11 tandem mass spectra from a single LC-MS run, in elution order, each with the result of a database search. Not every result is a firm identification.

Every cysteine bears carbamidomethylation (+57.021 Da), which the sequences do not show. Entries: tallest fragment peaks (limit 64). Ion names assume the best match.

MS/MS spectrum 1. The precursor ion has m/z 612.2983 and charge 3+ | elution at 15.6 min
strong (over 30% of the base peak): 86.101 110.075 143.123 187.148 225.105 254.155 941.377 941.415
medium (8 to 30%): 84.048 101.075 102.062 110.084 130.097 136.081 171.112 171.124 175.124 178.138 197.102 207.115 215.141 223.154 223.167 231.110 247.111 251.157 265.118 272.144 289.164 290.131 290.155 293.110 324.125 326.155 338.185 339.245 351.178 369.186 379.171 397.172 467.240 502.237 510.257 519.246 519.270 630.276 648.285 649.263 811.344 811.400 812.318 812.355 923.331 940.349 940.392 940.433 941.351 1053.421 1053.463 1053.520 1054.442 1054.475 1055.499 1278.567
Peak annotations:
254.155	b3-H2O
175.124	y1
812.355	y6 13C
1054.475	y8 13C
519.246	y4
289.164	y2
1053.463	y8
940.392	y7
811.344	y6
923.331	y7-NH3
171.112	b2
338.185	internal SHI
630.276	y5-H2O
502.237	y4-NH3
397.172	y6-H2O(2+)
648.285	y5
Potential peptides:
- GITIATSHIEYETENR selected as M+1, very low

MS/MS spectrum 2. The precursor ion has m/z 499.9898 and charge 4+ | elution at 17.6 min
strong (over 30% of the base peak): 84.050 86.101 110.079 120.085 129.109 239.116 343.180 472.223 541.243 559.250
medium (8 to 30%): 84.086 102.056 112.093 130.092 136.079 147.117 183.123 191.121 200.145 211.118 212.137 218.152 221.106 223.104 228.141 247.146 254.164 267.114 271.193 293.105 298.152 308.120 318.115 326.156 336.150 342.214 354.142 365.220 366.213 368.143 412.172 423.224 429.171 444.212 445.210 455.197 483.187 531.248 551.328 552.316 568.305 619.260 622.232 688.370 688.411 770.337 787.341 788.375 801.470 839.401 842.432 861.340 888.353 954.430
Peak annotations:
343.180	b3
472.223	b4
559.250	b5
129.109	a1
541.243	b5-H2O
531.248	a5
787.341	b7
136.079	immonium Y
228.141	b2
218.152	y2
354.142	internal DTH
211.118	b2-NH3
200.145	a2
483.187	internal DTHE
147.117	y1
455.197	b4-NH3
326.156	b3-NH3
102.056	immonium E
365.220	y3
770.337	b7-NH3
551.328	y5
842.432	y7
954.430	y8-NH3
Potential peptides:
- RADESLDTHEYQSVFAK selected as M+1, high
Modified residues: none; Elemental formula: C86H130N24O31; Monoisotopic mass: 1994.9334 Da; Explained intensity: 44%; Taxon: Helicobacter pylori

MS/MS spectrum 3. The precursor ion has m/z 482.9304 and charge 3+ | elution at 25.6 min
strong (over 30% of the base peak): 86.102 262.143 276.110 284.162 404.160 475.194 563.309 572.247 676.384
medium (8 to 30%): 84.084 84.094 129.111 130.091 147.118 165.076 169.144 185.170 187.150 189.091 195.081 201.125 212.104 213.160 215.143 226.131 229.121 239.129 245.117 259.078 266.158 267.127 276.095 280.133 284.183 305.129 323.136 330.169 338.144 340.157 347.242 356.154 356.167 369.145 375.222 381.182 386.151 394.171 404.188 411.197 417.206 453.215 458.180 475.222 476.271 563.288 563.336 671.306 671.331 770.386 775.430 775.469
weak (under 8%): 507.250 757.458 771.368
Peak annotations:
475.194	b4
404.160	b3
262.143	y2
676.384	y6
563.309	y5
572.247	b5
375.222	y3
147.118	y1
259.078	b2-NH3
458.180	b4-NH3
276.095	b2
212.104	b2-CH4SO
411.197	b4-CH4SO
330.169	internal TLD
201.125	internal LS
213.160	internal VL
245.117	y2-NH3
386.151	b3-H2O
775.469	y7
340.157	b3-CH4SO
215.143	internal TL
130.091	y1-NH3
671.306	b6
229.121	internal LD
189.091	internal ST
770.386	b7
476.271	y4
757.458	y7-H2O
Potential peptides:
- M(ox)QQAPVVLSTLDK selected as M+1, high
Modified residues: oxidation on M1; Elemental formula: C62H108N16O21S; Monoisotopic mass: 1444.7596 Da; Explained intensity: 53%; Taxon: Helicobacter pylori

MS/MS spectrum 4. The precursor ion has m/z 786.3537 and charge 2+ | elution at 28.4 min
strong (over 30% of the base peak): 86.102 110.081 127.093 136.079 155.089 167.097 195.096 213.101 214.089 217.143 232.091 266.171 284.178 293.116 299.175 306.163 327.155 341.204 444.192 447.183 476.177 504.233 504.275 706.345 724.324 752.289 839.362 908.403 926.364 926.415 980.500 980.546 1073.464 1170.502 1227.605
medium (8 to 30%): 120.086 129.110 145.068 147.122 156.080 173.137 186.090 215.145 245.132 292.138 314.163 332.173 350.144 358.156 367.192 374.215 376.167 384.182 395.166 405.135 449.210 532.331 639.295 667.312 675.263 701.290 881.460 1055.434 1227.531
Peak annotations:
839.362	y7
724.324	y6
341.204	y3
926.415	y8
214.089	b3-H2O
284.178	y2
1170.502	y10
232.091	b3
327.155	b4-H2O
908.403	y8-H2O
447.183	internal PFSN(deam)
504.275	y4
1073.464	y9
1227.531	y11
667.312	y5
1055.434	y9-H2O
384.182	b5-H2O
Potential peptides:
- SGSLGPFSN(deam)GYYGHK, high
Modified residues: deamidation on N9; Elemental formula: C71H98N18O23; Monoisotopic mass: 1570.7052 Da; Explained intensity: 35%

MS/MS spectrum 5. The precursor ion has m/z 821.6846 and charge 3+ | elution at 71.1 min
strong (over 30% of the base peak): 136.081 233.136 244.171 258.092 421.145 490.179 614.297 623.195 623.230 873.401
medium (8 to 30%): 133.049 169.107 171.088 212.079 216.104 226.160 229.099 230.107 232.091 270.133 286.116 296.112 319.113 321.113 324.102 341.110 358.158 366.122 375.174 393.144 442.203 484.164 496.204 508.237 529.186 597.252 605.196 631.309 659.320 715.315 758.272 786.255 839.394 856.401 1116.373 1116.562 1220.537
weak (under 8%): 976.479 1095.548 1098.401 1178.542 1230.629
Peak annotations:
244.171	y2
258.092	b2
623.230	b5
421.145	b3
490.179	b4-H2O
758.272	a6
286.116	internal NNG
786.255	b6
1116.562	y10
393.144	a3
659.320	internal PYNNGL
171.088	y3-H2O(2+)
529.186	internal YSDY
605.196	b5-H2O
839.394	y15(2+)
1116.373	b9-H2O
1230.629	y11
Potential peptides:
- PCYSDYSTCVNPYNNGLVDPK, fairly high
Modified residues: only the fixed ones; Elemental formula: C106H155N27O37S2; Monoisotopic mass: 2462.0519 Da; Explained intensity: 39%

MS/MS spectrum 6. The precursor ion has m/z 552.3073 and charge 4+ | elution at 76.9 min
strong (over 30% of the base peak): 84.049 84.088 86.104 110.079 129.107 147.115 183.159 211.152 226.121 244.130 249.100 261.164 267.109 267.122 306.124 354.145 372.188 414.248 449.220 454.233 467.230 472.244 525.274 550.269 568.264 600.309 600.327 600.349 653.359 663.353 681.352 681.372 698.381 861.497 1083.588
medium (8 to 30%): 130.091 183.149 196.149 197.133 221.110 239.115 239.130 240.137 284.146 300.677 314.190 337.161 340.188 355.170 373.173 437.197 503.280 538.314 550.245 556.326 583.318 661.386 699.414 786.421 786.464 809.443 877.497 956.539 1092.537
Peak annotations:
267.109	b2
600.327	y5
568.264	b5
261.164	y2
663.353	b6-H2O
454.233	b8-NH3(2+)
372.188	y3-H2O
244.130	y2-NH3
467.230	b4
861.497	y16-H2O(2+)
449.220	b4-H2O
354.145	b3
681.352	b6
249.100	b2-H2O
550.269	b5-H2O
681.372	y6-H2O
653.359	a6
147.115	y1
503.280	y4
239.115	a2
340.188	internal PLE
130.091	y1-NH3
699.414	y6
786.421	y7
583.318	y5-NH3
809.443	b7
300.677	y5(2+)
373.173	y3-NH3
Potential peptides:
- HESITLKN(deam)GLQVVSVPLENK, low
- HESITLKNGLQVVSVPLENK selected as M+1, very low
- HESITLKNGLQ(deam)VVSVPLENK, very low

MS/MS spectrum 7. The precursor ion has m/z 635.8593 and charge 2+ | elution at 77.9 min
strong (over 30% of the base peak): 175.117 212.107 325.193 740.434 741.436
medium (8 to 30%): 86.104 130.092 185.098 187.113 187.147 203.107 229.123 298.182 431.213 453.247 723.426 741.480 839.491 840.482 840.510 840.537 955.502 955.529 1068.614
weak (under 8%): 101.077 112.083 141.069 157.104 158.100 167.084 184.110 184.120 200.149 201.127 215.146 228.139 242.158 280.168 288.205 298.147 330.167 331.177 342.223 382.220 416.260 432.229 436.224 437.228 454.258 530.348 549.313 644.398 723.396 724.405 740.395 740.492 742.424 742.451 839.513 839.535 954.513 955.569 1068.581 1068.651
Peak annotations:
741.436	y6
175.117	y1
203.107	b2
840.482	y7
185.098	b2-H2O
955.529	y8
431.213	b4
1068.614	y9
298.182	b3-H2O
724.405	y6-NH3
330.167	internal TID
158.100	y1-NH3
742.451	y6 13C
416.260	y3
644.398	y5
288.205	y2
Potential peptides:
- TTIDVPN(deam)LQLR, medium
- TTIDVPNLQ(deam)LR, very low

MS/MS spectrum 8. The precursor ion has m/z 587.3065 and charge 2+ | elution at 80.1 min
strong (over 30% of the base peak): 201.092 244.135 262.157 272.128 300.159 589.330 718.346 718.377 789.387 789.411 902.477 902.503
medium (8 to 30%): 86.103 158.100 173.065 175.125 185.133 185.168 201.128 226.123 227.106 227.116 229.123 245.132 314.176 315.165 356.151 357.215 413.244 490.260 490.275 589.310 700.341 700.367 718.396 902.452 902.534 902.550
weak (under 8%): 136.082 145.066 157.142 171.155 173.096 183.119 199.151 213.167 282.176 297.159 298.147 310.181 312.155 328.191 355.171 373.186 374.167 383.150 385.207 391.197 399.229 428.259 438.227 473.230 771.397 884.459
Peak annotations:
262.157	y2
789.411	y7
244.135	a3
272.128	b3
589.330	y5
718.377	y6
902.503	y8
300.159	internal AEV
201.092	internal AE
229.123	internal EV
185.133	internal LA
175.125	y1
245.132	y2-NH3
201.128	internal EV-CO
314.176	internal LAE
490.260	y4
357.215	a4
158.100	y1-NH3
700.367	y6-H2O
413.244	internal VLAE
771.397	y7-H2O
884.459	y8-H2O
328.191	internal EVV
310.181	internal EVV-H2O
385.207	b4
391.197	y3
473.230	y4-NH3
399.229	internal AEVV
438.227	b5-H2O
373.186	y3-H2O
145.066	a2
374.167	y3-NH3
173.096	internal AE-CO
Potential peptides:
- N(deam)GVLAEVVESR, high
Modified residues: deamidation on N1; Elemental formula: C49H84N14O19; Monoisotopic mass: 1172.6037 Da; Explained intensity: 61%

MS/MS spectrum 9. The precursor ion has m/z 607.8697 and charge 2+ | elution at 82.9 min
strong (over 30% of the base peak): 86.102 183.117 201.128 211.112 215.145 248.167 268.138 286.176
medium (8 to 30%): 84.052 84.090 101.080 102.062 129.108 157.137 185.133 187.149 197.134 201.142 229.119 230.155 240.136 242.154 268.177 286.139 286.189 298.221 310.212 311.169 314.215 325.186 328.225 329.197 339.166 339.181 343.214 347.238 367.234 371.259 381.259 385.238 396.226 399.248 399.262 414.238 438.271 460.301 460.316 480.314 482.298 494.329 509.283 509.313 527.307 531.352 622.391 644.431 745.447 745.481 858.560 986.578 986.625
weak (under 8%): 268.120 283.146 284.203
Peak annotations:
201.128	a2
211.112	b2-H2O
286.176	internal ALT
248.167	y2
268.138	b3-H2O
347.238	y3
399.262	internal ALTI
310.212	internal LTI-H2O
339.166	b4-H2O
644.431	y6
858.560	y8
745.481	y7
230.155	y2-H2O
986.625	y10
460.316	y4
531.352	y5
229.119	b2
314.215	y6-NH3(2+)
286.139	b3
242.154	internal GAL
328.225	internal LTI
Potential peptides:
- EVGALTIAIVTK, high
Modified residues: none; Elemental formula: C55H99N13O17; Monoisotopic mass: 1213.7282 Da; Explained intensity: 46%; Taxon: Helicobacter pylori

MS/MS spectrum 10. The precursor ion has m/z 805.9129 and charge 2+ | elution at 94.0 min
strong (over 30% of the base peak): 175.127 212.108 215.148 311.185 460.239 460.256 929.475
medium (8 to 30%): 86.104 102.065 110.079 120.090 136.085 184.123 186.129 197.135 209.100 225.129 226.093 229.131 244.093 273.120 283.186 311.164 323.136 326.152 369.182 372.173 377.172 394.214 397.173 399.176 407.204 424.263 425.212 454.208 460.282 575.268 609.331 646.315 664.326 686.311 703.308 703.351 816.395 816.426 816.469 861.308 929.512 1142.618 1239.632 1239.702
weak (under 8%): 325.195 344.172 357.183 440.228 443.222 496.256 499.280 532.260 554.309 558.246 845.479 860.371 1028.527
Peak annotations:
460.256	y4
215.148	a2
929.512	y9
816.426	y8
703.351	y7
575.268	y5
424.263	internal PNVI
1239.702	y12
225.129	b2-H2O
273.120	y2-NH3
646.315	y6
244.093	internal GAN(deam)
664.326	b6-H2O
686.311	y7-NH3
1142.618	y11
372.173	b3
443.222	y4-NH3
558.246	y5-NH3
344.172	a3
357.183	internal LGAN(deam)
Potential peptides:
- ELEPNVILGAN(deam)GIDR, high
Modified residues: deamidation on N11; Elemental formula: C69H115N19O25; Monoisotopic mass: 1609.8312 Da; Explained intensity: 32%; Taxon: Helicobacter pylori

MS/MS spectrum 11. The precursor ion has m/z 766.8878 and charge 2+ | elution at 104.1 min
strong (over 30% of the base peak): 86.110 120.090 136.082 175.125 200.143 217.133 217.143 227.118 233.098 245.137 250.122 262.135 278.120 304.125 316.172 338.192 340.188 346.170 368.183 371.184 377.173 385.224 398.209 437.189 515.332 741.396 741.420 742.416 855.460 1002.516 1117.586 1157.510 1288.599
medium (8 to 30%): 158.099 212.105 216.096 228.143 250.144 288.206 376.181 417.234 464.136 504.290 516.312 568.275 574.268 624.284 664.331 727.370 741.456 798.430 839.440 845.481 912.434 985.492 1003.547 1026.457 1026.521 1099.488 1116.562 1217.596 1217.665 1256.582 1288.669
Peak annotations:
855.460	y7
515.332	y4
175.125	y1
217.133	a2
227.118	b2-H2O
245.137	b2
741.420	y6
1002.516	y8
316.172	b3
340.188	internal PEI
385.224	y3-NH3
1288.669	y11
288.206	y2
1217.596	y10
1116.562	y9
985.492	y8-NH3
Potential peptides:
- PFATNFNPEINLR, high
Modified residues: none; Elemental formula: C70H105N19O20; Monoisotopic mass: 1531.7783 Da; Explained intensity: 31%

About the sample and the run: Sample conditions: organism: Helicobacter pylori. The digestion used trypsin.